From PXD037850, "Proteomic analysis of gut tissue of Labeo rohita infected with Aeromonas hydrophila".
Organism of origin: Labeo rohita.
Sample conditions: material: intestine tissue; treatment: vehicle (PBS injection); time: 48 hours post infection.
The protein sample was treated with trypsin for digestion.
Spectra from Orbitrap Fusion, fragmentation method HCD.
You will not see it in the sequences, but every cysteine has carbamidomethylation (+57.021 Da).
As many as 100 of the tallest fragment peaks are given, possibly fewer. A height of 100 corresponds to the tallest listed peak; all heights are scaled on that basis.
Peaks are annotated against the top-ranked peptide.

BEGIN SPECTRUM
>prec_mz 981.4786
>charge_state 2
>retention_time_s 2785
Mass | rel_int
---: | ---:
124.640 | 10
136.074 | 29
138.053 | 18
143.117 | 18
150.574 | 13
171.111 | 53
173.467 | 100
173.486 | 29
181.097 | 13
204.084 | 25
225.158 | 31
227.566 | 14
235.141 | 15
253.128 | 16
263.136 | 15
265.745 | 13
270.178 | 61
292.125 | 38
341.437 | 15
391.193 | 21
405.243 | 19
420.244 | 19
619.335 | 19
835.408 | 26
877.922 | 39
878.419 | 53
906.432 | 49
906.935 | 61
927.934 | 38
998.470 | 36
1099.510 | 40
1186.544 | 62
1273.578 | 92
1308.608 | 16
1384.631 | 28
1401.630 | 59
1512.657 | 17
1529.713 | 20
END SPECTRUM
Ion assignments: {"y4+": 420.244, "y6+ +AQ": 619.335, "y8+ +SE": 835.408, "y9+ +Y": 998.470, "y10+ +T": 1099.510, "y11+ +S": 1186.544, "y12+ +S": 1273.578, "y13+ +Q": 1401.630, "b2+ +VA": 171.111, "b3+ +V": 270.178, "y14-NH3+": 1512.657, "a2+": 143.117, "internal VY-CO": 235.141, "internal VY": 263.136, "internal YQ": 292.125, "internal VYQ": 391.193, "Y immonium": 136.074}
Proposed peptide: VAVYQQSSTYSEAQSSVK
Match probability: 99%
Modifications: none | Calculated mass: 1960.9378 Da | Explained intensity: 50% | Bond coverage: 10 of 17 | Taxon: Labeo rohita | Order not fixed by the main ion series: V1-A2, Y4-Q5, S11-E12, A13-Q14, S15-K18